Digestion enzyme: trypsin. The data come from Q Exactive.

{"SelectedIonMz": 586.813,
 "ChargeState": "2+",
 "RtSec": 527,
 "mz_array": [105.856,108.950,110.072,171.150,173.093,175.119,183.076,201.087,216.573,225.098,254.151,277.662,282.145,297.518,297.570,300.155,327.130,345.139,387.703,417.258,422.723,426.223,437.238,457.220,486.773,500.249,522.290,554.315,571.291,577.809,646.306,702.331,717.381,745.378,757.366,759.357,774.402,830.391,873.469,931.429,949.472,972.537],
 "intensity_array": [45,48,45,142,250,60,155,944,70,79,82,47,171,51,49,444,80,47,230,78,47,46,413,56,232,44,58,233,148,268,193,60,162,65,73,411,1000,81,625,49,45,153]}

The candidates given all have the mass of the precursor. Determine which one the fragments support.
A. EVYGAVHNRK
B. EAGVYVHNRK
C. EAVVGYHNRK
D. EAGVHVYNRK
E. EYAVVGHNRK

EAVVGYHNRK, choice C. b and y ions that find a matching peak: 3 for A, 6 for B, 12 for C, 5 for D and 3 for E.

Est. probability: 0.99
Identified fragments: 774.402: y6, 201.087: b2, 873.469: y7, 300.155: b3, 437.238: y7 2+, 577.809: parent-H2O 2+, 173.093: a2, 554.315: y4, 486.773: y8 2+, 387.703: y6 2+, 282.145: b3-H2O, 717.381: y5, 183.076: b2-H2O, 972.537: y8, 417.258: y3, 522.290: y9 2+, 457.220: internal-VGYH, 110.072: Imm-H
Another precursor seems to contribute: ENTAGMATSHR [z=2] - 175.119: y1, 345.139: b3, 571.291: y5, 702.331: y6, 759.357: y7, 830.391: y8